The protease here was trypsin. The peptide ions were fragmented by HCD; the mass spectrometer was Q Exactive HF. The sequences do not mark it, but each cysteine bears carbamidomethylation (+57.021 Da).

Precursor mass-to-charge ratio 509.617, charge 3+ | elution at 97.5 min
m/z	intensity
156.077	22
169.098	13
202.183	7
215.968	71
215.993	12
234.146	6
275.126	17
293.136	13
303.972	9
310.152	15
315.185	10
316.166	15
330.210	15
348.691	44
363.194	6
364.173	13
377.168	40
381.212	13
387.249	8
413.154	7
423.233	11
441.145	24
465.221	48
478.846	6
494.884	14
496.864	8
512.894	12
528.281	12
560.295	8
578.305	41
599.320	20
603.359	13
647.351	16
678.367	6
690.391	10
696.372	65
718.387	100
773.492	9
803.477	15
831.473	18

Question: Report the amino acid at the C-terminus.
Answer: Lysine, i.e. K.

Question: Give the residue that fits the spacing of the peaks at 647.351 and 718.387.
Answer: The distance between the peaks is 71.036, which fits the residue mass of alanine (A), 71.037.

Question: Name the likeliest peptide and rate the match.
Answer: DYRLVAIPAFFSK
Confidence in the match: near certain
Competing matches: -

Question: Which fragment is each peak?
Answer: b6 = 718.387 | y6 = 696.372 | y6^2 = 348.691 | y5 = 599.320 | b7 = 831.473 | b5 = 647.351 | int PAF = 316.166 | a7 = 803.477 | y3 = 381.212 | y4 = 528.281 | a6 = 690.391 | y6-18 = 678.367 | y2 = 234.146

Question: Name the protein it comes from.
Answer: Opsin-1, short-wave-sensitive 1 (opn1sw1, Q9W6A9), residues 277 to 289.

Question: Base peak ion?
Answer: You are looking at b6 at m/z 718.387, which corresponds to the first 6 residues (DYRLVA), charge 1+.

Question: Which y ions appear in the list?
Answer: y2, y3, y4, y5 and y6.